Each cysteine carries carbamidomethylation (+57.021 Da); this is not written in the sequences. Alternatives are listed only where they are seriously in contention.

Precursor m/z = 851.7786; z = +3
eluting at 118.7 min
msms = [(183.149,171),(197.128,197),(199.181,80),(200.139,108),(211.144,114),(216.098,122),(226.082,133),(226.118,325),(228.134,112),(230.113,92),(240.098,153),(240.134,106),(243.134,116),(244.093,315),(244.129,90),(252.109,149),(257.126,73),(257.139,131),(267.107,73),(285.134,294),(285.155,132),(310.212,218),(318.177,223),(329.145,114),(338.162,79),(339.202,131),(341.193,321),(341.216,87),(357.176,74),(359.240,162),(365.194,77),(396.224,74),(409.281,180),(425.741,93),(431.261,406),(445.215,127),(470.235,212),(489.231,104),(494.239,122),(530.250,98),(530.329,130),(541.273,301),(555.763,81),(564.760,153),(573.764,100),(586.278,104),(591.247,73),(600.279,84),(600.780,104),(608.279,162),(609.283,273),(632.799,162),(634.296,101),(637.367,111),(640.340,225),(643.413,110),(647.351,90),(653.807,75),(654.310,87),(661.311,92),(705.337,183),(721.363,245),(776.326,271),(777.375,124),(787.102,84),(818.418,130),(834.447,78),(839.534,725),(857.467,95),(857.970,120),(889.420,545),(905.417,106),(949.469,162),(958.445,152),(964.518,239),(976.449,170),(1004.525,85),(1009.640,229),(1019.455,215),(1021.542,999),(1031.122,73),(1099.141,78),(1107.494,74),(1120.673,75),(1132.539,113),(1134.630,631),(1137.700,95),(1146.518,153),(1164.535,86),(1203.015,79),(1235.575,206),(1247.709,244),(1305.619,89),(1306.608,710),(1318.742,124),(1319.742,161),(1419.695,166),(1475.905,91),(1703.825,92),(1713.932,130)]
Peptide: HFATFGN(deam)LSTSAAILGNPLVAEHGK (0.98)
Modified residues: deamidation on N7
Calculated mass: 2552.3023 Da
Mass error: +4.6 ppm
Intensity explained: 50%
Protein match: Ba1 globin, like (hbba1, A0A8C4DPK7)
Position in protein: 42-66
Species: Dicentrarchus labrax
Observed mass: 2552.314 Da
Annotation: y3 +HGK 341.193, y4 +E 470.235, y5 +A 541.273, y6 +V 640.340, y8++ +PL 425.741, y9 +N 964.518, y10 +G 1021.542, y11 +L 1134.630, y12 +I 1247.709, y13 +A 1318.742, b2 +HF 285.134, b6 661.311, b7 +N(deam) 776.326, b8 +L 889.420, b8++ 445.215, b9 +S 976.449, b11 +TS 1164.535, b12 +A 1235.575, b13 +A 1306.608, b13++ 653.807, b14 +I 1419.695, b17 +LGN 1703.825, y10-NH3 1004.525, b3-H2O 338.162, b5-H2O 586.278, b9-H2O 958.445, b10-H2O++ 530.250, b11-H2O 1146.518, b11-H2O++ 573.764, b12-H2O++ 609.283, a2 257.139, internal PL-CO 183.149, internal PL 211.144, internal SAA 230.113, internal EH 267.107, internal LGN 285.155, internal PLV 310.212, internal PLVAEH 647.351, b13++ M+1 654.310, y13 M+1 1319.742

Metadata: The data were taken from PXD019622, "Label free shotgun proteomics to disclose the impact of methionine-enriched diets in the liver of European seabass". Sample organism: Dicentrarchus labrax. Sample conditions: material: liver; time: 85 days of feeding. Enzyme used for proteolysis: trypsin. Instrument | Q Exactive.